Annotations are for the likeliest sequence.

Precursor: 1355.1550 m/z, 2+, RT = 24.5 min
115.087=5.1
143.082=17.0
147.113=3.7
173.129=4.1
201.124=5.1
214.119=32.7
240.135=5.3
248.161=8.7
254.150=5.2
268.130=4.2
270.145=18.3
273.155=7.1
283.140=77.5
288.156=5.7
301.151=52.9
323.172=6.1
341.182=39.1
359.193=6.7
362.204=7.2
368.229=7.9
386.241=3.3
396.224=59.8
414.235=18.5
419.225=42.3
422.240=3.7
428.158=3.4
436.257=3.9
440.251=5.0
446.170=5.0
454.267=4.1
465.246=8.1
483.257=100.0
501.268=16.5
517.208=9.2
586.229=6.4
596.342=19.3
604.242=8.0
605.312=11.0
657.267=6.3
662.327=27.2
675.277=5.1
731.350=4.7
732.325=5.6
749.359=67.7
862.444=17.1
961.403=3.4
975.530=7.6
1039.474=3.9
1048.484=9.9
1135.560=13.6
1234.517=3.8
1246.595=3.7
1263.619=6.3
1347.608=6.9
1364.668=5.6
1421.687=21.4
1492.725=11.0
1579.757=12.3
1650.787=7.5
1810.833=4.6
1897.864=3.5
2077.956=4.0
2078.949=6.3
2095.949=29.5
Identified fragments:
147.113  y1
248.161  y2
362.204  y3
419.225  y4
662.327  y6
749.359  y7
862.444  y8
975.530  y9
1135.560  y10
1263.619  y11
1364.668  y12
1421.687  y13
1492.725  y14
1579.757  y15
1650.787  y16
1810.833  y17
1897.864  y18
2095.949  y20
1048.484  y20(2+)
143.082  b1
214.119  b2
301.151  b3
414.235  b4
501.268  b5
731.350  y7-18
1246.595  y11-17
2077.956  y20-18
2078.949  y20-17
1039.474  y20-18(2+)
283.140  b3-18
396.224  b4-18
483.257  b5-18
596.342  b6-18
115.087  a1
273.155  a3
386.241  a4
173.129  internal SI-28
201.124  internal SI
270.145  internal SIS-18
288.156  internal SIS
359.193  internal ASIS
446.170  internal PTSC[+57.0215]
517.208  internal PTSC[+57.0215]A
604.242  internal PTSC[+57.0215]AS
Peptide candidates:
1) [+43.0058]-VASISLPTSC[+57.0215]ASAGTQC[+57.0215]LISGWGNTK: fairly high
Mods: carbamylation on the N-terminus, carbamidomethylation on C10 and carbamidomethylation on C17 | Formula: C113H185N33O40S2 | Monoisotopic mass: 2708.2898 Da | Share of listed intensity explained: 85% | From protein: Serine protease 1 (PRSS1, P00760) | Measured neutral mass: 2708.295 Da

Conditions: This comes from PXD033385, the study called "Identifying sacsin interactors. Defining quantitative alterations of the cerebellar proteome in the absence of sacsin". Species in the dataset: Homo sapiens and Mus musculus. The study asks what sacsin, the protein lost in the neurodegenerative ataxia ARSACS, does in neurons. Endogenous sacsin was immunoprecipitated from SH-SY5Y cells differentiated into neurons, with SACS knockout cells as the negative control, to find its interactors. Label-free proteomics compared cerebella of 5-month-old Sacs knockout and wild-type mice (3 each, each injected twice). Sample conditions: strain: SH-SY5Y; material: SH-SY5Y cells differentiated into neurons; genotype: wild type; treatment: anti-sacsin immunoprecipitation; extract: sacsin immunoprecipitation eluate; method: Q Exactive HF. The digest was prepared with trypsin. Fragmentation | HCD.